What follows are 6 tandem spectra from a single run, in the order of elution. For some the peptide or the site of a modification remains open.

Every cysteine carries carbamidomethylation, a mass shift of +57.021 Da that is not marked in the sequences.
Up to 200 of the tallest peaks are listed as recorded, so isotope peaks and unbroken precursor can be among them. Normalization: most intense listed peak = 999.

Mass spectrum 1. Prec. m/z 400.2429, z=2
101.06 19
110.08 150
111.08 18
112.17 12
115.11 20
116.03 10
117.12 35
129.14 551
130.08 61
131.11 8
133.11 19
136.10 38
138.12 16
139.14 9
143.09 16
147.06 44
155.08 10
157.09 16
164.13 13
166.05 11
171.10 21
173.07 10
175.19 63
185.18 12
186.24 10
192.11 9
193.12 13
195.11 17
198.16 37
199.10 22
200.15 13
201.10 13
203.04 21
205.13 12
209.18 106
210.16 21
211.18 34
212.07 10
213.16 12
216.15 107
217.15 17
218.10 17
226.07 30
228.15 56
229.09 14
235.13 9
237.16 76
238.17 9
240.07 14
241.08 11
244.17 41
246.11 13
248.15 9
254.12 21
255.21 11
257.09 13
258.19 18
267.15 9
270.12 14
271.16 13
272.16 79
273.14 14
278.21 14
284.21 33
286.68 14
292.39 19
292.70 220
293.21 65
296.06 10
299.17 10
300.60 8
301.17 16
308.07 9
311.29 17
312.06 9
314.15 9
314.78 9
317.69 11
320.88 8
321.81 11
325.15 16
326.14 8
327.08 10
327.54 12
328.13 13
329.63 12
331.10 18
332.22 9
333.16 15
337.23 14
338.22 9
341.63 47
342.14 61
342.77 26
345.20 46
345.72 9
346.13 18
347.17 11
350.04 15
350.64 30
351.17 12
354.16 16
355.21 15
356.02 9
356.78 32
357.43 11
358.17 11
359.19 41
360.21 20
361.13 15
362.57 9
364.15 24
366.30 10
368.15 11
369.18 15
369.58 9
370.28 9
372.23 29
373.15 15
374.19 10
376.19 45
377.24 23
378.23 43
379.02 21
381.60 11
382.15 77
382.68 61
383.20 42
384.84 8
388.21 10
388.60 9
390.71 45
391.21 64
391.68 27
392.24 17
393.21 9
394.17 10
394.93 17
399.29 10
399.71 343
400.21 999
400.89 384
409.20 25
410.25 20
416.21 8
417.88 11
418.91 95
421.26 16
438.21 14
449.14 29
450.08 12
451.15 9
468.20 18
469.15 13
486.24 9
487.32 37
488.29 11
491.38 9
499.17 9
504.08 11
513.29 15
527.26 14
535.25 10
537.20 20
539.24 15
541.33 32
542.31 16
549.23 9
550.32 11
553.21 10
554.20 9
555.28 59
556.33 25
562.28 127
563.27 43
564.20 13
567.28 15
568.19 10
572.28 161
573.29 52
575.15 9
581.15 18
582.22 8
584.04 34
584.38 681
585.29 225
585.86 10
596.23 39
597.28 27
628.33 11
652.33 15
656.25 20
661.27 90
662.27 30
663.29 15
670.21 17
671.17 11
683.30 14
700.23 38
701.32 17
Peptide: KSPRSPK
Confidence: leaning, 80%
Peak assignments: 101.06 a1, 129.14 y1-H2O, 147.06 y1, 198.16 b2-H2O, 216.15 b2, 292.70 y5(2+), 331.10 y3, 391.21 precursor-H2O(2+), 487.32 y4, 488.29 y4+i, 584.38 y5, 585.29 y5+i

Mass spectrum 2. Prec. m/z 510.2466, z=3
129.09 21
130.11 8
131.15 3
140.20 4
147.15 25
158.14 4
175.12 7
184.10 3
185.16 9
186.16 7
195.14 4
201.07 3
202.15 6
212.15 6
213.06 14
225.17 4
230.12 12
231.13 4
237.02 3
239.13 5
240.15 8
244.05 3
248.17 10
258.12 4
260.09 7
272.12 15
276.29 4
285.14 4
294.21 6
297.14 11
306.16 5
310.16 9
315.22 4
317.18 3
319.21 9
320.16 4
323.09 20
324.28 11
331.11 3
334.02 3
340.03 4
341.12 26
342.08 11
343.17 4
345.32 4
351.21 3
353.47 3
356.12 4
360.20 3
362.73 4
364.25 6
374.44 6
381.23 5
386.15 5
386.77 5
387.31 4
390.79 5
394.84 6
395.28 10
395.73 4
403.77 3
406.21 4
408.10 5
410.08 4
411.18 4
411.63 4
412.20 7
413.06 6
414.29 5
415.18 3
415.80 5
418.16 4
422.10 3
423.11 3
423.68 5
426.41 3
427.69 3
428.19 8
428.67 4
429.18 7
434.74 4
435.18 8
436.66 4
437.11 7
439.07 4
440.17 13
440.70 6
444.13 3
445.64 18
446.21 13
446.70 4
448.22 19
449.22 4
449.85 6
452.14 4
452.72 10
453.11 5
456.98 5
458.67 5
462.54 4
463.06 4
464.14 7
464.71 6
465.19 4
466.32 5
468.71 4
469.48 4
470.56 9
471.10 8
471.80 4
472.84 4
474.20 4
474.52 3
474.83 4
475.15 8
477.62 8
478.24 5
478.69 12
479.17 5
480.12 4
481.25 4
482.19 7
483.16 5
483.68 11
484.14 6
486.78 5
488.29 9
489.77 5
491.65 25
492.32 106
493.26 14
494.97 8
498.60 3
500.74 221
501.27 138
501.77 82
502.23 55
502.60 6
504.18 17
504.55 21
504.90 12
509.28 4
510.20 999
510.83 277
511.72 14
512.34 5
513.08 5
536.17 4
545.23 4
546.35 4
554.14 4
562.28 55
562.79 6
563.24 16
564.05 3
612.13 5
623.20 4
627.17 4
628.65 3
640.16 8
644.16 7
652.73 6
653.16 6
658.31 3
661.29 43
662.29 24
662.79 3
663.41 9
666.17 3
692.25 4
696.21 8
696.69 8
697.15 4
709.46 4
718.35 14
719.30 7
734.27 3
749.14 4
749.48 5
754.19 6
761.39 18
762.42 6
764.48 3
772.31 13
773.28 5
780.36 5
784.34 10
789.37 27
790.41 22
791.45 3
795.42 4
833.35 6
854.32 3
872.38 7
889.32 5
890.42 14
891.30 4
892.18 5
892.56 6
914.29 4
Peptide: no reliable match

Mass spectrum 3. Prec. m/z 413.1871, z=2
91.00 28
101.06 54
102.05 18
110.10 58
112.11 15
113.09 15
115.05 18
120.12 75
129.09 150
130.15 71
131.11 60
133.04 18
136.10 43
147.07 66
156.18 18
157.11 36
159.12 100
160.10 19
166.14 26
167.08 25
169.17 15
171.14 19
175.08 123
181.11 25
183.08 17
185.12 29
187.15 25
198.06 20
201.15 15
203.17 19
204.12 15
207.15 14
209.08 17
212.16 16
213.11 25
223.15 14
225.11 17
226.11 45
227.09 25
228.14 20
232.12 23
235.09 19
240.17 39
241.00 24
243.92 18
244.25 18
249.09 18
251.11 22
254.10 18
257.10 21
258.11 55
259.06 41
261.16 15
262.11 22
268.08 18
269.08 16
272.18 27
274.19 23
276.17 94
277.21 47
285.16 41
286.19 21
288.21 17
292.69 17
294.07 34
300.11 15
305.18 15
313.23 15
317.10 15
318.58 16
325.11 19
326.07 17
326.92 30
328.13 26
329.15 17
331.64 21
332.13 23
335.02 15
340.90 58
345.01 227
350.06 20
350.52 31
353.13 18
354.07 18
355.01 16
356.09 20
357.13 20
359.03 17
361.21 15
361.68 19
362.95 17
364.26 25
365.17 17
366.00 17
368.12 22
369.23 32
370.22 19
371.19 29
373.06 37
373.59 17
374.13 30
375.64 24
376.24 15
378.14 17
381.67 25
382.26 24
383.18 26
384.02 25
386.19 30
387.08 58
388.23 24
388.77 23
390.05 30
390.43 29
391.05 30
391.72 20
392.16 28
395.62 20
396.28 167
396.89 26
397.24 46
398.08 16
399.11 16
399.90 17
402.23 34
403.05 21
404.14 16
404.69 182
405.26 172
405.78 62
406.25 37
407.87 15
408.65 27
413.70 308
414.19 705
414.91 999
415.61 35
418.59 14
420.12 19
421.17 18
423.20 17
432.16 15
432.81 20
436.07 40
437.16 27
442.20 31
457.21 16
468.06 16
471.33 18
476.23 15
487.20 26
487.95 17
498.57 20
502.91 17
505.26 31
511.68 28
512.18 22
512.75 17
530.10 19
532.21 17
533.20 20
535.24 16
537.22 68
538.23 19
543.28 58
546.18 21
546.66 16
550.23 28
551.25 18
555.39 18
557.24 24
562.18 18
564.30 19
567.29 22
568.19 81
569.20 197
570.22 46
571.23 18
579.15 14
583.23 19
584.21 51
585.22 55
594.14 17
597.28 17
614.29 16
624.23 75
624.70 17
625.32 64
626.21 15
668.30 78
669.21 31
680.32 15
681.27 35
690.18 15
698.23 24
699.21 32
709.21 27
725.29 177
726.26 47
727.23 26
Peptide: unassigned

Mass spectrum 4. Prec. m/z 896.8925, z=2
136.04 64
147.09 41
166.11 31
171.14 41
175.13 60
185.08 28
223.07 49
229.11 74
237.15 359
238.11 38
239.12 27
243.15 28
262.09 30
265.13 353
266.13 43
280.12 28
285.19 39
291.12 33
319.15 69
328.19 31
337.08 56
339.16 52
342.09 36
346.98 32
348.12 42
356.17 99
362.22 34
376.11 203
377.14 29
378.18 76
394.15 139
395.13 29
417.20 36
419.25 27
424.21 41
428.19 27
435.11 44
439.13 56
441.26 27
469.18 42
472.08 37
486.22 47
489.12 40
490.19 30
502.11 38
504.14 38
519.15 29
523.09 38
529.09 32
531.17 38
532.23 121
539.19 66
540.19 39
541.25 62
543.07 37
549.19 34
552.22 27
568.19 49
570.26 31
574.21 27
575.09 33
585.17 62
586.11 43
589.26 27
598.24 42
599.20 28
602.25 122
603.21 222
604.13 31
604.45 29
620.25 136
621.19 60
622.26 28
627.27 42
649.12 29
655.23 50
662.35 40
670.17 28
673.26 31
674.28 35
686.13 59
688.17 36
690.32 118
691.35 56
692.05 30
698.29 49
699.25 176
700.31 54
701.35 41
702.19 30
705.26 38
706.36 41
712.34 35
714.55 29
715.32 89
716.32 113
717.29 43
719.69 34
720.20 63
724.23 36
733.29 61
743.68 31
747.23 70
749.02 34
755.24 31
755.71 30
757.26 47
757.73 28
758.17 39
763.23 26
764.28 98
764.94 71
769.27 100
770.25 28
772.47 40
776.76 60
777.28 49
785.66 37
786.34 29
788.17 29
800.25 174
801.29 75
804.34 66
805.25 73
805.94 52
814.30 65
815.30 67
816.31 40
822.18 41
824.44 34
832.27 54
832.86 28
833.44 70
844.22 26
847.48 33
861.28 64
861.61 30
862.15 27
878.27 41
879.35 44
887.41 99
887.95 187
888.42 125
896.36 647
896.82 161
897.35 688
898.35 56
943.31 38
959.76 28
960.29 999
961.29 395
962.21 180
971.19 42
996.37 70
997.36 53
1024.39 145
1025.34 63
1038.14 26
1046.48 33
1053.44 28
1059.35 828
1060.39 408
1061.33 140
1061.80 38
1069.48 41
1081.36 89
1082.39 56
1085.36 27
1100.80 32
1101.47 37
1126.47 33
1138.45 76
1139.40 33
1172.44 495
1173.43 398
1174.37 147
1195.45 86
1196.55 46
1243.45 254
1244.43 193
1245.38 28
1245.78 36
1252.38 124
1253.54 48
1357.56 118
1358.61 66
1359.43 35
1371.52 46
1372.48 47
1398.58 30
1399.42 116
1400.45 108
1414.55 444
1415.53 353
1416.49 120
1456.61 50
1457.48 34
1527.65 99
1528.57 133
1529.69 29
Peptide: unknown

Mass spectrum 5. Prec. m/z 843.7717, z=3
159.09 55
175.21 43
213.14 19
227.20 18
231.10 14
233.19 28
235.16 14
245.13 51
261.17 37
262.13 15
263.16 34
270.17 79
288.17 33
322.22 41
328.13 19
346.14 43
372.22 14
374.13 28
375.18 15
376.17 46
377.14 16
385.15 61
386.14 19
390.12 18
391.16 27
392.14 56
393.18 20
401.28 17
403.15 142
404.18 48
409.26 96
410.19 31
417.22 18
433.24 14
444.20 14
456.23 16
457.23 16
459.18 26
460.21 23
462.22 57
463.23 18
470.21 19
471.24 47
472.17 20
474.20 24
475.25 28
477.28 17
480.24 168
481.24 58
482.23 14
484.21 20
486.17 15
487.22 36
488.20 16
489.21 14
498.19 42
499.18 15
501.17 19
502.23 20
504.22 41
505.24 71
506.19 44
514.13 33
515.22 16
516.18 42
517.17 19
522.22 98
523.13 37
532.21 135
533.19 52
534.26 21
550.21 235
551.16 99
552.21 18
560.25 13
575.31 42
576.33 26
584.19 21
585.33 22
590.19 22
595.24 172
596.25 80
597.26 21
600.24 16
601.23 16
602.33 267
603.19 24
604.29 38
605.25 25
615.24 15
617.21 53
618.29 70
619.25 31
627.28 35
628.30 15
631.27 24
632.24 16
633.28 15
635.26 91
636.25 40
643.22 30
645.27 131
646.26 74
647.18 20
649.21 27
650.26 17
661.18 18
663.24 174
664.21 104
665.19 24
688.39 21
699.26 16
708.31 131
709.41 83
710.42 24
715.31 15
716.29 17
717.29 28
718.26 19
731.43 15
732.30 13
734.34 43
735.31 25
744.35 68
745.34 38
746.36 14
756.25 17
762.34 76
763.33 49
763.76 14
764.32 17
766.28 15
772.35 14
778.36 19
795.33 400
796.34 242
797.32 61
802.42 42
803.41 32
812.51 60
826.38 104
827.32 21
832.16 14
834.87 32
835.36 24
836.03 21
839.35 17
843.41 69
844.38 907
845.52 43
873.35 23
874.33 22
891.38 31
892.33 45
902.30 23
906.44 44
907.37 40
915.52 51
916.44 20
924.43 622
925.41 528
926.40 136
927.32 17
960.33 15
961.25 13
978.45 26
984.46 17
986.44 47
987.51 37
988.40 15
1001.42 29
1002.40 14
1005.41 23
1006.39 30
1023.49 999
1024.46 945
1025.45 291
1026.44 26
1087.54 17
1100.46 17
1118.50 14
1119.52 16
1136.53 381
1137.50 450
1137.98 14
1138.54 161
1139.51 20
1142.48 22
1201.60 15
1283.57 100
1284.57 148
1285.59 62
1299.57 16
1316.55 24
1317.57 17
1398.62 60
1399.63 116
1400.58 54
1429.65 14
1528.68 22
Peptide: LTQNADCVVVLDNTALNLIATDR
Confidence: tentative, 45%
Peak assignments: 175.21 y1, 391.16 y3, 462.22 y4, 463.23 y4+i, 575.31 y5, 643.22 b6, 688.39 y6, 802.42 y7, 902.30 b8, 915.52 y8, 916.44 y8+i, 986.44 y9, 987.51 y9+i, 1316.55 y12, 1317.57 y12+i

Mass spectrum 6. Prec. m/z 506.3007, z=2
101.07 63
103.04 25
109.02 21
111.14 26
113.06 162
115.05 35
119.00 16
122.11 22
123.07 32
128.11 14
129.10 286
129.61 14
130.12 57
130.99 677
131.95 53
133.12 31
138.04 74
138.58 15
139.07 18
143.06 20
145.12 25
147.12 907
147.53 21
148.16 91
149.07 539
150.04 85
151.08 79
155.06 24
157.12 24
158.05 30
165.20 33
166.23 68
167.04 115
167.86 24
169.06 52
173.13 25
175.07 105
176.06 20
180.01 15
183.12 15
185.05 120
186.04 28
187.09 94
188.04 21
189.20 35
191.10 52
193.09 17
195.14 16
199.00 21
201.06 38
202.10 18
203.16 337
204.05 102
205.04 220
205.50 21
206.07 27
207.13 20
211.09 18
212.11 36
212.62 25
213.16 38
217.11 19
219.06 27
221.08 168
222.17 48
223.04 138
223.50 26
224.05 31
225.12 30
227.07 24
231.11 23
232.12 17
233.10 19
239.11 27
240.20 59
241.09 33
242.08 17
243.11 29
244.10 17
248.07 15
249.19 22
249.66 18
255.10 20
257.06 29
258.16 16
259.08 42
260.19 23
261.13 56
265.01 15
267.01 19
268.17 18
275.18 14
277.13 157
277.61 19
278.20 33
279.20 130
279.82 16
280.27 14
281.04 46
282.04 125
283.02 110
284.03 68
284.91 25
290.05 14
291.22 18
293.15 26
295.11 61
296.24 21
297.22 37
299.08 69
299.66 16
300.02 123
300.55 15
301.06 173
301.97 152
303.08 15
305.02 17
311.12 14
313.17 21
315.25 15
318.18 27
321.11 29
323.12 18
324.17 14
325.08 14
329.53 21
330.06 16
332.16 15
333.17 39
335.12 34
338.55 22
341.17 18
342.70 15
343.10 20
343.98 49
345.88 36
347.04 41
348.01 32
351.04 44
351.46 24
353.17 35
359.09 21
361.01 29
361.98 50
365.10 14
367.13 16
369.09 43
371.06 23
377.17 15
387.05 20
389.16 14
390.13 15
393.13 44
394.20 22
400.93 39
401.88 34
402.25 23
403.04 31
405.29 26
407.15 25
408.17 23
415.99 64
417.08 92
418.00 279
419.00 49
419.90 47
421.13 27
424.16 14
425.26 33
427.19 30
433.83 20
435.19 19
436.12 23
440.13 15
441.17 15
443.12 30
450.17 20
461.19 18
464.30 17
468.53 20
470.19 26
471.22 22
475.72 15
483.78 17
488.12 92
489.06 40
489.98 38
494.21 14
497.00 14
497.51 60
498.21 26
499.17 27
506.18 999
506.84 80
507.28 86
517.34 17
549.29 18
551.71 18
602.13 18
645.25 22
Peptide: no reliable match

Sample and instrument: The sample material stems from Mus musculus. The peptides result from digestion with trypsin. Mass spectrometer: Orbitrap Fusion Lumos. Fragmentation method: HCD. Low-resolution MS/MS; allow 0.5 m/z on fragment masses.